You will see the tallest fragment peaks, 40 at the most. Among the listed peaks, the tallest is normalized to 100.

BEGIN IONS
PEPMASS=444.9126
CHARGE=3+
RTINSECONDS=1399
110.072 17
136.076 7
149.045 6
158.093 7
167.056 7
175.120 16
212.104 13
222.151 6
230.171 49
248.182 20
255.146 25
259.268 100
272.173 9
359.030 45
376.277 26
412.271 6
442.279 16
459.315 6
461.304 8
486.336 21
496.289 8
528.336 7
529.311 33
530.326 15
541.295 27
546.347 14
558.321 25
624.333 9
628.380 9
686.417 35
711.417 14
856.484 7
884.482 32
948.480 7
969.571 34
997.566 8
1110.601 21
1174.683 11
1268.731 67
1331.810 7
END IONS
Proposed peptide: [TMT6plex]-GRDM[Oxidation]VSGLPR [very strong]
Modifications: a TMT 6/10/11-plex tag on the N-terminus and oxidation on M4
Elemental formula: C52[13C]4H98N17[15N]O17S
Theoretical neutral mass: 1331.7183 Da
Matched intensity: 37%
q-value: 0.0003
Protein match: Cell shape-determining protein Mbl (mbl, P39751)
Organism: Bacillus subtilis
Residues the ladder does not order: G1-R2
Marked peaks: 158.093 = y1-NH3, 175.120 = y1, 222.151 = b2++, 230.171 = intact tag, 255.146 = y2-NH3, 272.173 = y2, 442.279 = y4, 529.311 = y5, 530.326 = a3, 541.295 = b3-NH3, 558.321 = b3, 628.380 = y6, 711.417 = y7-CH4SO, 884.482 = b7-CH4SO, 948.480 = b7, 997.566 = b8-CH4SO

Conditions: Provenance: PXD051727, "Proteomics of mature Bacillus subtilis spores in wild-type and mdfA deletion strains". The sample is from Bacillus subtilis PY79. Experimental condition: strain: PY79; material: mature spores; extract: high pH reversed-phase peptide fraction; fraction: 4. Enzymatic digestion was performed using trypsin. Acquisition was done on Orbitrap Fusion.